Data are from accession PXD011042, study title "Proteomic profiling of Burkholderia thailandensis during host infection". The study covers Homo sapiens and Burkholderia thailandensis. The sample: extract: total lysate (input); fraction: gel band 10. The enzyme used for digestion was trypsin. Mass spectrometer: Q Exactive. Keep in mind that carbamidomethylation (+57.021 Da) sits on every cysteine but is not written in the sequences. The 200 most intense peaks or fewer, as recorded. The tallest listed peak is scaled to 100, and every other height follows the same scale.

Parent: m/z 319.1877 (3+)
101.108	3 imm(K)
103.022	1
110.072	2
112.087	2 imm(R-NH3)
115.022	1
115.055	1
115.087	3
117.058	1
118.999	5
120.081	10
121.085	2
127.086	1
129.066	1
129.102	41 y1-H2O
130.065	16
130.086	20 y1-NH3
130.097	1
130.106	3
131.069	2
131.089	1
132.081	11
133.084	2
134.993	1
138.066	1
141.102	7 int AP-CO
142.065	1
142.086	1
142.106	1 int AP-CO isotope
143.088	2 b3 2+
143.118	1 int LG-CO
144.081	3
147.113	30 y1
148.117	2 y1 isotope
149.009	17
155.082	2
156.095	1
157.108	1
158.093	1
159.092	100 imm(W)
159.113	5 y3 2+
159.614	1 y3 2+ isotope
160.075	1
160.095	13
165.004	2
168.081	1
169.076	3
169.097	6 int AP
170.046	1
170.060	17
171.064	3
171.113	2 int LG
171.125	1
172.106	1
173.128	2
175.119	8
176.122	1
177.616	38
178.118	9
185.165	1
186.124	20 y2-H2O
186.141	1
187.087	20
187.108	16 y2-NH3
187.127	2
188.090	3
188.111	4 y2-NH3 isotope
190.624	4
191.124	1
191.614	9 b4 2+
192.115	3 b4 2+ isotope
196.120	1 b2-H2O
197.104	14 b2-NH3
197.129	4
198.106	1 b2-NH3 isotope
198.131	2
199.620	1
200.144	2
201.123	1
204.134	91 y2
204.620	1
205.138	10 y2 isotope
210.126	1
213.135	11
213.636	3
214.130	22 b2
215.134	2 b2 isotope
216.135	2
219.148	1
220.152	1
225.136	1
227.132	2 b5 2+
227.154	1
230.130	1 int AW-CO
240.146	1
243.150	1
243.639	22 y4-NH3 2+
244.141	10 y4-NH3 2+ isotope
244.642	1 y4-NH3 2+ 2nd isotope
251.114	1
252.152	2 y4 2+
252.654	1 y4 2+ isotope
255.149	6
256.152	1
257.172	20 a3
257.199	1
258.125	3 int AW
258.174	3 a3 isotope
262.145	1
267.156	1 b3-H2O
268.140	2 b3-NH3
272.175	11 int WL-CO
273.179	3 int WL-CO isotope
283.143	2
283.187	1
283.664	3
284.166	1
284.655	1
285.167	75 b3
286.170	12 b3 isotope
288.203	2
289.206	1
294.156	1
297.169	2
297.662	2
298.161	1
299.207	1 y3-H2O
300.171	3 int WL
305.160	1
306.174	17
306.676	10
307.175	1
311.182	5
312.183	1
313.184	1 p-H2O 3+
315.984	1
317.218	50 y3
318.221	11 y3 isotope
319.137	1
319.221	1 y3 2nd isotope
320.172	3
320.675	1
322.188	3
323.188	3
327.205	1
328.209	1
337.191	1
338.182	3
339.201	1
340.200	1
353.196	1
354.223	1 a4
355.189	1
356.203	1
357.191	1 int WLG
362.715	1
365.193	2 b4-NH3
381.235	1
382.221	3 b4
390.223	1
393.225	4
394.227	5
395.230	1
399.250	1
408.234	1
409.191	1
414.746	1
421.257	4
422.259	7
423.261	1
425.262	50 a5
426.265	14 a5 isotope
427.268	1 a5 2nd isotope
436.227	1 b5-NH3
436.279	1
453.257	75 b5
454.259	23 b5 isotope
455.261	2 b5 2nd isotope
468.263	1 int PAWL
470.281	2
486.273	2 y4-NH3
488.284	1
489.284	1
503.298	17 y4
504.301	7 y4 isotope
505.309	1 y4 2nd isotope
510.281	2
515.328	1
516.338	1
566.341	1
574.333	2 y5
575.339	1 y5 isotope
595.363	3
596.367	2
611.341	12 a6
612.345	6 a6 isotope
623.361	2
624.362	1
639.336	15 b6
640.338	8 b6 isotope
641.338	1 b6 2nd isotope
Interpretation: GRAPAWLGK 99%
Theoretical neutral mass: 954.5399 Da
Mass error: +1.4 ppm
Explained intensity: 70%
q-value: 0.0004
Source protein: H-NS histone family protein (C7S16_5407, A0AAW9CW23)
Position in protein: 33-41
Organism: Burkholderia thailandensis
Observed mass: 954.541 Da
Residues whose order the peaks leave open: G1-R2